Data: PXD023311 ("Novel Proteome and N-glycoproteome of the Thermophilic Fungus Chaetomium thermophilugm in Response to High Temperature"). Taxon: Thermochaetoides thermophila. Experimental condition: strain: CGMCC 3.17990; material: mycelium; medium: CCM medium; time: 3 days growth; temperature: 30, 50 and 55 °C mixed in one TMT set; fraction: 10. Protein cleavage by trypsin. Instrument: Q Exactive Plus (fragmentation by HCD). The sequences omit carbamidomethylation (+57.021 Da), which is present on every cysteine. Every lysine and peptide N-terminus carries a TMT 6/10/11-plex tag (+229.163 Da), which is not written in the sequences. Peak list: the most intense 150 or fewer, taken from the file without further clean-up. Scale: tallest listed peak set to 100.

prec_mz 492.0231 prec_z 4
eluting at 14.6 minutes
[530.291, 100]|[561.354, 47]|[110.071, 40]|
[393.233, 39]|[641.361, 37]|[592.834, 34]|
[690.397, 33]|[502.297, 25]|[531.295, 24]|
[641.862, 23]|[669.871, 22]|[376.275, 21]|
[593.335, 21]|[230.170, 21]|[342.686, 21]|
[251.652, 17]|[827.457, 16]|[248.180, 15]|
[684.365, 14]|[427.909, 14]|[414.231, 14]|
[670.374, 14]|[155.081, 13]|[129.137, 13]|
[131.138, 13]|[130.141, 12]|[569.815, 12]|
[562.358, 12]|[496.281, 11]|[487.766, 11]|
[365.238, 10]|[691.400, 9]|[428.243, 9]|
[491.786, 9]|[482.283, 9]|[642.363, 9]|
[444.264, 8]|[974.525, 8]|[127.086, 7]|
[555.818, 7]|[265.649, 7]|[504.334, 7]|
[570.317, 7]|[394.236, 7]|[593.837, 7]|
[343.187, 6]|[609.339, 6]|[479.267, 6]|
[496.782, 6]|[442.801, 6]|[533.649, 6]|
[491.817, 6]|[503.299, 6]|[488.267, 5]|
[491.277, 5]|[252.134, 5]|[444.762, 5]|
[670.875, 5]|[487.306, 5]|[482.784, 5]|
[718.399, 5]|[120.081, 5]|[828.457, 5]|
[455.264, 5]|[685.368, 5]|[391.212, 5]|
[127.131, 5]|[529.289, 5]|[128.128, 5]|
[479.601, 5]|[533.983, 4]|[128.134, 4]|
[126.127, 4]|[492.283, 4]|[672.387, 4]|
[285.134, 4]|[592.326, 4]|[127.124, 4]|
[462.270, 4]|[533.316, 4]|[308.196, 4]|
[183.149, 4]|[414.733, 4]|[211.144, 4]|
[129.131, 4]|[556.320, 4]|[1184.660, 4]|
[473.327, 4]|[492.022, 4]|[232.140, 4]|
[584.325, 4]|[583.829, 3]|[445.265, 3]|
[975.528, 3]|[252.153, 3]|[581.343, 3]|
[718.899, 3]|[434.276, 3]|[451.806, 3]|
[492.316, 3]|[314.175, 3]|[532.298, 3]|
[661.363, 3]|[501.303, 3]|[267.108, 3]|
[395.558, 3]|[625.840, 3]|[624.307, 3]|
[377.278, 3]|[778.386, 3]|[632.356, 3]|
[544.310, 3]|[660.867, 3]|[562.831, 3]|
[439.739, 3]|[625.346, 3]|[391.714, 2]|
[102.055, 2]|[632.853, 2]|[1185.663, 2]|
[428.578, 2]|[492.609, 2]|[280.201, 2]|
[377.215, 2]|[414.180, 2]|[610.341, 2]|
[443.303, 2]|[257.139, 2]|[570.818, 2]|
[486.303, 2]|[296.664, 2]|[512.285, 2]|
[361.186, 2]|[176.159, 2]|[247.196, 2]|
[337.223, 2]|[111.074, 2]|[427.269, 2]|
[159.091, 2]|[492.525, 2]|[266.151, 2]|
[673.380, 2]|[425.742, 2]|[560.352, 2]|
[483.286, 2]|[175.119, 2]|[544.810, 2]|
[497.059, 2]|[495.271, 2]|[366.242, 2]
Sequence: YHPGPPIFHEGQK, 99%
Chemical formula: C87[13C]8H139N21[15N]2O22
Backbone bonds with an ion: 12 of 12
Species: Chaetomium thermophilum
Stretches of unproven order: none
Marked peaks: 102.06 -> imm. E | 110.07 -> imm. H | 111.07 -> imm. H iso1 | 120.08 -> imm. F | 126.13 -> tag reporter | 127.09 -> int PG-CO | 127.12 -> tag reporter | 127.13 -> tag reporter | 128.13 -> tag reporter | 128.13 -> tag reporter | 129.13 -> tag reporter | 129.14 -> tag reporter | 130.14 -> tag reporter | 131.14 -> tag reporter | 155.08 -> int PG | 183.15 -> int PI-CO | 211.14 -> int PI | 230.17 -> tag ion | 252.13 -> int PGP | 257.14 -> int FH-CO | 265.65 -> b2++ | 266.15 -> b2++ iso1 | 267.11 -> int HE | 285.13 -> int FH | 308.20 -> int PPI | 314.18 -> b3++ | 342.69 -> b4++ | 343.19 -> b4++ iso1 | 365.24 -> a1 | 366.24 -> a1 iso1 | 376.28 -> y1 | 377.28 -> y1 iso1 | 391.21 -> b5++ | 391.71 -> b5++ iso1 | 393.23 -> b1 | 394.24 -> b1 iso1 | 395.56 -> y8+++ | 414.23 -> y5++ | 414.73 -> y5++ iso1 | 427.91 -> y9+++ | 428.24 -> y9+++ iso1 | 428.58 -> y9+++ iso2 | 439.74 -> b6++ | 455.26 -> int PPIF | 462.27 -> int PGPPI | 479.27 -> y11+++ | 479.60 -> y11+++ iso1 | 487.31 -> y2-NH3 | 487.77 -> y6++ | 488.27 -> y6++ iso1 | 492.02 -> precursor++++ | 495.27 -> int PIFH | 496.28 -> b7++ | 496.78 -> b7++ iso1 | 502.30 -> a2 | 503.30 -> a2 iso1 | 504.33 -> y2 | 512.29 -> b2-H2O | 530.29 -> b2 | 531.30 -> b2 iso1 | 532.30 -> b2 iso2 | 544.31 -> y7++ | 544.81 -> y7++ iso1 | 561.35 -> y3 | 562.36 -> y3 iso1 | 569.82 -> b8++ | 570.32 -> b8++ iso1 | 570.82 -> b8++ iso2 | 583.83 -> y8-H2O++ | 584.33 -> y8-NH3++ | 592.33 -> int PPIFH | 592.83 -> y8++ | 593.34 -> y8++ iso1 | 593.84 -> y8++ iso2 | 609.34 -> b3-H2O | 610.34 -> b3-H2O iso1 | 632.36 -> y9-H2O++ | 632.85 -> y9-H2O++ iso1 | 641.36 -> y9++ | 641.86 -> y9++ iso1 | 642.36 -> y9++ iso2 | 660.87 -> y10-H2O++ | 661.36 -> y10-NH3++ | 669.87 -> y10++ | 670.37 -> y10++ iso1 | 670.88 -> y10++ iso2 | 672.39 -> y4-H2O | 684.37 -> b4 | 685.37 -> b4 iso1 | 690.40 -> y4 | 691.40 -> y4 iso1 | 718.40 -> y11++ | 718.90 -> y11++ iso1 | 827.46 -> y5 | 828.46 -> y5 iso1 | 974.53 -> y6 | 975.53 -> y6 iso1 | 1184.66 -> y8 | 1185.66 -> y8 iso1